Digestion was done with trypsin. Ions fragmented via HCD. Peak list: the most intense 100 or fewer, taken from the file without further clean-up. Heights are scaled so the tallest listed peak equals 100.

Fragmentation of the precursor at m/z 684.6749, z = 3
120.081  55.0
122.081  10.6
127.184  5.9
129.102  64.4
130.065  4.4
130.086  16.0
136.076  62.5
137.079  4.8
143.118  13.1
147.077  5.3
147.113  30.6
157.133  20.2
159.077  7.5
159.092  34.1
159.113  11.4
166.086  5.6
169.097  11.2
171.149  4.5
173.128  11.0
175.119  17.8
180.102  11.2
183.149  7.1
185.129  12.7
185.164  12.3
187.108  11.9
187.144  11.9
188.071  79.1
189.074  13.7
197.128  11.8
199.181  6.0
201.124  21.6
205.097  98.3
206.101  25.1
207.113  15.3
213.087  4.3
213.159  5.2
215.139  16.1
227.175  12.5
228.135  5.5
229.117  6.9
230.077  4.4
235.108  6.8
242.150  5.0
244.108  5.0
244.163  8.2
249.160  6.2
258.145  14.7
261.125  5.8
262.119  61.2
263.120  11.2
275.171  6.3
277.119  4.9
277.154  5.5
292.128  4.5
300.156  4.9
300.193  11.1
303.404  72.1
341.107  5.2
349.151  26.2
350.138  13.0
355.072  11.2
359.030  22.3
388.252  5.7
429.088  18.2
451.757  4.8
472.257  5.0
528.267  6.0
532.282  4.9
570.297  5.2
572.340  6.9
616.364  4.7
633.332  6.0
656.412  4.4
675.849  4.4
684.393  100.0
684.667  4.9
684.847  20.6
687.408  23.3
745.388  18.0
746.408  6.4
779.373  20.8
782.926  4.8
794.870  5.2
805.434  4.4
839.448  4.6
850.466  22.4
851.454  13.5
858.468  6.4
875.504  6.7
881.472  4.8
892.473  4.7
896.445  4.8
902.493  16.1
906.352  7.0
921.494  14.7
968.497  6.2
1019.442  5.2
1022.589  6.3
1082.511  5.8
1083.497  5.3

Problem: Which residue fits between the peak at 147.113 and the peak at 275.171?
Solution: Delta = 128.058; match: glutamine (Q) (residue mass 128.059).

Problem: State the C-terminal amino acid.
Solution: The residue is lysine (K).

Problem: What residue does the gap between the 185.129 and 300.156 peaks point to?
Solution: Subtraction gives 115.027, which matches the residue mass of aspartate (D) (115.027).

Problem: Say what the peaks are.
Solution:
147.11,y1 +K
275.17,y2 +Q
388.25,y3 +I
616.36,y5 +DI
687.41,y6 +A
850.47,y7 +Y
921.49,y8 +A
185.13,b2 +LA
300.16,b3 +D
528.27,b5 +DL
129.10,y1-H2O
130.09,y1-NH3
258.15,y2-NH3
157.13,a2
136.08,immonium Y
137.08,immonium Y 13C

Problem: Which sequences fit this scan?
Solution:
* LADDLLSSDNSAYADIIQK	0.99

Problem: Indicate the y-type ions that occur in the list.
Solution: y1, y2, y3, y5, y6, y7 and y8.

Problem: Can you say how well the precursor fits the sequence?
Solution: A theoretical m/z of 684.6759 puts the error at -1.5 ppm.